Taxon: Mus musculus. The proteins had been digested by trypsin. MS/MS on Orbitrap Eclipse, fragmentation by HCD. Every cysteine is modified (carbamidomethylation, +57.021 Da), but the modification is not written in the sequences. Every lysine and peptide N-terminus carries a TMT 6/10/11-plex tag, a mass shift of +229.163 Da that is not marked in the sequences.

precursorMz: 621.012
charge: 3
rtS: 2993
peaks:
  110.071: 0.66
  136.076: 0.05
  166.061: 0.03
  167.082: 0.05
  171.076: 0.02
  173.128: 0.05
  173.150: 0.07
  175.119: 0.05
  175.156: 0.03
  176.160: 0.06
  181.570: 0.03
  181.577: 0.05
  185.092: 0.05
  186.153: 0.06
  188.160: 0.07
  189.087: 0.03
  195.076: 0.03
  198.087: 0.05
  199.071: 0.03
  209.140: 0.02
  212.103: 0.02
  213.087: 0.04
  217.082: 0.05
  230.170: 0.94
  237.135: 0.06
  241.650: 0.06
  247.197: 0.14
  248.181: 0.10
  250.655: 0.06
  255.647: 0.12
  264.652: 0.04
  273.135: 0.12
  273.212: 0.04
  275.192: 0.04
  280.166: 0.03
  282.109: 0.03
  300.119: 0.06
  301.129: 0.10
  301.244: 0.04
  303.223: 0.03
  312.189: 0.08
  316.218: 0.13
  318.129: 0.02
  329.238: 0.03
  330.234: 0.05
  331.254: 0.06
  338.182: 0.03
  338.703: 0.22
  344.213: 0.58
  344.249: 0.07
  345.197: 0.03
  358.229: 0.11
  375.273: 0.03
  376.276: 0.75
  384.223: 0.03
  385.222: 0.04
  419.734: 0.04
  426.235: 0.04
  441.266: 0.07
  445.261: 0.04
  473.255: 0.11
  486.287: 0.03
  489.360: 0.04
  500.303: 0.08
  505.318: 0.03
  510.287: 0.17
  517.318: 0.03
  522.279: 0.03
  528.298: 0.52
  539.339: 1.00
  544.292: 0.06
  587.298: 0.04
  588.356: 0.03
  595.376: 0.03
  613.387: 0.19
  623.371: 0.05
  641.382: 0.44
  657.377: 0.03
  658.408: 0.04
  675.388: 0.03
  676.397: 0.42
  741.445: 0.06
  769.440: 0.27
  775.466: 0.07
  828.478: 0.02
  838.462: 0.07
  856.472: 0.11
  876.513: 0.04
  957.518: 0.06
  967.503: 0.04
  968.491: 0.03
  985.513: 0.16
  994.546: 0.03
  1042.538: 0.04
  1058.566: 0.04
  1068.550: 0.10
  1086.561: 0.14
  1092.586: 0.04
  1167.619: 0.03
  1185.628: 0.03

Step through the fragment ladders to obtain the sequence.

Taking the precursor at m/z 621.012 with its charge of 3+, we get a neutral mass of 1860.014 Da.

Reading the y ions from the C-terminus, with water plus a proton (19.018) as the start:
y1 376.276: +357.258 = K(+229.16)
y2 539.339: +163.063 = Y
y3 676.397: +137.058 = H
y4 775.466: +99.069 = V
y5 876.513: +101.047 = T
y7 1092.586: +216.073 = tentatively D + T, or E + S, order unknown
Step from the last y ion to MH+: 768.44 = a gap, not read here

Here is the b series, read from the N-terminus and starting from a proton (1.007):
b1 344.213: +343.206 = N with the terminal +229.16
b2 441.266: +97.053 = P
b3 528.298: +87.032 = S
b4 641.382: +113.084 = L/I
b5 769.440: +128.058 = Q
b6 856.472: +87.032 = S
b7 985.513: +129.041 = E
b8 1086.561: +101.048 = T
b9 1185.628: +99.067 = V
Last b ion to whole peptide (MH+, less water): 657.38 = a gap, not read here

Match: NPSLQSETVHYK, calculated mass 1860.015 Da. Caveat: nothing in these steps tells L from I.

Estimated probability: 99%
Peak assignments:
y2: 539.34
whole tag: 230.17
y1: 376.28
imm. H: 110.07
b1: 344.21
b3: 528.30
b4: 641.38
y3: 676.40
b5: 769.44
y3^2+: 338.70
a4: 613.39
b3-H2O: 510.29
b7: 985.51
b8: 1086.56
a1: 316.22
int. HY-CO: 273.14
b6: 856.47
b8-H2O: 1068.55
int. HY: 301.13
a3: 500.30
y4: 775.47
b2: 441.27
b6-H2O: 838.46
a5: 741.45
int. VH: 237.14
a7: 957.52
int. SET-H2O: 300.12
b4-H2O: 623.37
imm. Y: 136.08
int. PS: 185.09
int. SE: 217.08
int. PS-H2O: 167.08
a8: 1058.57
y5: 876.51
int. PSLQ: 426.24
b7-H2O: 967.50
y7: 1092.59
int. TVH: 338.18
b9: 1185.63
int. SE-H2O: 199.07
int. SE-CO: 189.09
b7-NH3: 968.49
b9-H2O: 1167.62
int. SET: 318.13
a6: 828.48
int. VH-CO: 209.14